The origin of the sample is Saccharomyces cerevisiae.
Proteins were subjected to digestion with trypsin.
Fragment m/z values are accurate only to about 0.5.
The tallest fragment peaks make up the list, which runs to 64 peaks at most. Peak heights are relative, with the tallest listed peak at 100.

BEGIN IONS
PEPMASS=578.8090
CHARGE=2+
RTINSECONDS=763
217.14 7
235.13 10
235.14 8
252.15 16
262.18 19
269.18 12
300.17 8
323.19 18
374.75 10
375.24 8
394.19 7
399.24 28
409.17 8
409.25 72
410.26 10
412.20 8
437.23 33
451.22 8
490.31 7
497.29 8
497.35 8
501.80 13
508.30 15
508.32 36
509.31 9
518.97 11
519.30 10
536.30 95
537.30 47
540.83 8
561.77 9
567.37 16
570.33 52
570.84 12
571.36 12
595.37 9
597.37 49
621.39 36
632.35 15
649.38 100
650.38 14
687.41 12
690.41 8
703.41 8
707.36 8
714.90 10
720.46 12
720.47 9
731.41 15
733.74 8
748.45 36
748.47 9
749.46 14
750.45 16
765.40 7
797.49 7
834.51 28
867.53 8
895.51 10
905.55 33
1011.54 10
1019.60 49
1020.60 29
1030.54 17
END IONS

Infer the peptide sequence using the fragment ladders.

Converting the precursor at m/z 578.8090 (2+) to neutral mass gives 1155.603 Da.

Reading the y ions from the C-terminus, with water plus a proton (19.018) as the start:
y2 262.18: +243.16 = a gap consistent with D + K/Q, or E + N, or G + W, or R + S
y3 409.25: +147.07 = F
y4 508.32: +99.07 = V
y5 621.39: +113.07 = L/I
y6 720.46: +99.07 = V
y7 834.51: +114.05 = N
y8 905.55: +71.04 = A
y9 1019.60: +114.05 = N
From the final y ion to the full peptide (MH+): 137.01 = H

b ions: N-terminus first, starting mass one proton (1.007):
b2 252.15: +251.14 = a gap consistent with H + N
b3 323.19: +71.04 = A
b4 437.23: +114.04 = N
b5 536.30: +99.07 = V
b6 649.38: +113.08 = L/I
b7 748.45: +99.07 = V
b8 895.51: +147.06 = F
Difference between MH+ less water and the last b ion: 243.09 = a gap consistent with D + K/Q, or E + N, or G + W, or R + S

Sequence with mass gaps: HNANVLVF[243.16 Da]. Each L may be isoleucine.

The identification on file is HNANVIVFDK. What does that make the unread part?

243.16 = DK (calculated 243.122)
Whole peptide: calculated 1155.604 Da, measured 1155.603.

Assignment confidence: 99%
Peak assignments: 235.13 = b2-NH3, 252.15 = b2, 262.18 = y2, 323.19 = b3, 374.75 = b7(2+), 409.25 = y3, 410.26 = y3 isotope, 437.23 = b4, 490.31 = y4-H2O, 508.32 = y4, 509.31 = y4 isotope, 519.30 = b5-NH3, 536.30 = b5, 621.39 = y5, 632.35 = b6-NH3, 649.38 = b6, 650.38 = b6 isotope, 703.41 = y6-NH3, 720.46 = y6, 731.41 = b7-NH3, 748.45 = b7, 834.51 = y7, 867.53 = a8, 895.51 = b8, 905.55 = y8, 1019.60 = y9, 1020.60 = y9 isotope